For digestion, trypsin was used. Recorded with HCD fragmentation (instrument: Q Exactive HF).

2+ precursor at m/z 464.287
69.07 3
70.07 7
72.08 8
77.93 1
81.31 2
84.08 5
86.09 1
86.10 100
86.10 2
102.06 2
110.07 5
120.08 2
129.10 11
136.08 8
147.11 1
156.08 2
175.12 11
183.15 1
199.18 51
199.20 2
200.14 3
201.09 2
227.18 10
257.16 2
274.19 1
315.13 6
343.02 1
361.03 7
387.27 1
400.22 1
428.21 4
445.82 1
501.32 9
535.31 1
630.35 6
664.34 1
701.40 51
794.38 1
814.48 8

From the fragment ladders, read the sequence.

The precursor ion at m/z 464.287 carries charge 2+, so its neutral mass is 926.559 Da.

y series, C-terminal residue first, counted from water plus a proton (19.018):
y1 175.12: +156.10 = R
y2 274.19: +99.07 = V
y3 387.27: +113.08 = L/I
y4 501.32: +114.05 = N
y5 630.35: +129.03 = E
y6 701.40: +71.05 = A
y7 814.48: +113.08 = L/I
From the last y ion to the intact peptide (MH+): 113.09 = L/I

Record: peptide IIAENLVR, matched; mass 926.555 Da, calculated. Telling L from I takes more than these masses.

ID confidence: confident
Labelled peaks: 86.10 immonium L/I; 701.40 y6; 199.18 a2; 175.12 y1; 227.18 b2; 501.32 y4; 814.48 y7; 72.08 immonium V; 315.13 int AEN; 630.35 y5; 428.21 int IAEN; 257.16 y2-NH3; 201.09 int AE; 102.06 immonium E; 387.27 y3; 274.19 y2